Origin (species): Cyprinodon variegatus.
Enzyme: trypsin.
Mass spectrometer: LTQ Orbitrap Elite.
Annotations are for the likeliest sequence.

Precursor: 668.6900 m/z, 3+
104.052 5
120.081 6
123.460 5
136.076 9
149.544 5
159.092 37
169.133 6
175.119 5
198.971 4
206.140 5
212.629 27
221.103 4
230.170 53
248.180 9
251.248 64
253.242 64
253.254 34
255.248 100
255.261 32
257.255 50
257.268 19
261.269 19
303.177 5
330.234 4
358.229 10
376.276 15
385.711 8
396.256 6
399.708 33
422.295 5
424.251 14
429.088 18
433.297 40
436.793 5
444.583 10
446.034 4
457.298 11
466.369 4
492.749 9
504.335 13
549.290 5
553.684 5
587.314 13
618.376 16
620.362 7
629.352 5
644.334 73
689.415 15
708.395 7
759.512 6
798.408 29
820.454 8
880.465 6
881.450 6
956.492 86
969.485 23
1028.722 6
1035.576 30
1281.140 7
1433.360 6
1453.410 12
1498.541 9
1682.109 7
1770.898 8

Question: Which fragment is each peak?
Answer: 376.276 (y1+), 433.297 (y2+), 504.335 (y3+), 618.376 (y4+), 689.415 (y5+), 820.454 (y6+), 424.251 (b1+), 212.629 (b1++), 587.314 (b2+), 644.334 (b3+), 798.408 (b5+), 399.708 (b5++), 492.749 (b6++), 549.290 (b7++), 396.256 (a1+), 104.052 (imm M), 136.076 (imm Y), 159.092 (imm W), 230.170 (intact tag)

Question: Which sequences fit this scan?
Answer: (+229.16)-H(+57.02)YGPGWLSMANAGK(+229.16), 90%

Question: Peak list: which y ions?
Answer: y1, y2, y3, y4, y5 and y6.

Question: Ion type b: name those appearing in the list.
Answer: b1, b2, b3, b5, b6 and b7.